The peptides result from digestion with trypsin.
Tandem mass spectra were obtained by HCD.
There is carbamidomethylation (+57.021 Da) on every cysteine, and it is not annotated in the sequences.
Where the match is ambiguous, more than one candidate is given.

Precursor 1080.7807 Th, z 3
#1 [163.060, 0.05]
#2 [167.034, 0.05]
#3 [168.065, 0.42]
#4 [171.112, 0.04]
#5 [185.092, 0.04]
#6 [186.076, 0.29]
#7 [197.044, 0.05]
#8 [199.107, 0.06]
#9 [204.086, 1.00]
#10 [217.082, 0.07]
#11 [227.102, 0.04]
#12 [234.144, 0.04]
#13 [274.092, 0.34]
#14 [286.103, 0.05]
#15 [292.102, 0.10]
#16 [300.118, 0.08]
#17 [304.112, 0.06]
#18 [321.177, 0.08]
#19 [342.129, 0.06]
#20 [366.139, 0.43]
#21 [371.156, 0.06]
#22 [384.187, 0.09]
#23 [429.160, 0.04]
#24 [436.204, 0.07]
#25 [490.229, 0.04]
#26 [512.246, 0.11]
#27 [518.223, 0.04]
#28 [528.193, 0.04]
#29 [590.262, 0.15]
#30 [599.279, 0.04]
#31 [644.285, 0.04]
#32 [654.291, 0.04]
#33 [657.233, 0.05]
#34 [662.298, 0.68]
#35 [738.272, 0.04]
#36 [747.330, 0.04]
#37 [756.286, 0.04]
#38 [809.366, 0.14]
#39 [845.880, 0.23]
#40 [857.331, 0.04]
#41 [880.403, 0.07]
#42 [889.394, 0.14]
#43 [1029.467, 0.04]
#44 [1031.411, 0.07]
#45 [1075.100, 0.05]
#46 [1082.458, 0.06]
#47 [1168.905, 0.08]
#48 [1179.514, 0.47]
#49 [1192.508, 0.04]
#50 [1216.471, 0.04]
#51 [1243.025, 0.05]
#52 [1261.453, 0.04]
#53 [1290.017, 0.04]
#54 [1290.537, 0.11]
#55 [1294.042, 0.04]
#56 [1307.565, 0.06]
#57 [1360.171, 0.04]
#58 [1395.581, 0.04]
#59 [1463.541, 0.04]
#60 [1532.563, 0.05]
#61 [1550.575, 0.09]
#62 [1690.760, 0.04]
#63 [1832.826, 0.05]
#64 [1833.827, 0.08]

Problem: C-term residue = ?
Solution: K, lysine.

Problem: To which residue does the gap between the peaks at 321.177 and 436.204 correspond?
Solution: The interval measures 115.027 and matches aspartate (D), residue mass 115.027.

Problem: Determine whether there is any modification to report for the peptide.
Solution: No, there is none to report.

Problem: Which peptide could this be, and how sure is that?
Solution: TDSFSSMTSDSDTTSPTGQQPSDAFPEDSSK
Chance of being right: 99%

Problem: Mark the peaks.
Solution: 662.298 y6 | 1179.514 y11 | 845.880 y16++ | 590.262 y11++ | 809.366 y7 | 889.394 y17++ | 512.246 int PTGQQ | 1290.537 y12-NH3 | 384.187 int PTGQ | 1550.575 b15 | 300.118 int PSD | 321.177 y3 | 217.082 b2 | 880.403 y8 | 436.204 y4 | 199.107 int PT | 342.129 int PED | 304.112 b3 | 1307.565 y12 | 371.156 int PSDA | 1082.458 y10 | 1532.563 b15-H2O | 1075.100 precursor-NH3+++ | 286.103 b3-H2O | 1243.025 y24++ | 756.286 b7 | 654.291 y12++ | 185.092 int SP | 1463.541 b14 | 518.223 int PSDAF | 857.331 b8 | 1192.508 y23++ | 644.285 y6-H2O | 227.102 int PE | 1395.581 y27++ | 1690.760 y16 | 429.160 int PEDS | 738.272 b7-H2O | 234.144 y2 | 171.112 int PT-CO | 1261.453 b12

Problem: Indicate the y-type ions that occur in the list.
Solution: y2, y3, y4, y6, y7, y8, y10, y11, y12, y16, y17, y23, y24 and y27.

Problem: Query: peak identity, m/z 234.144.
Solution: Peak at m/z 234.144, assigned y2: the last 2 residues (SK), charge 1+.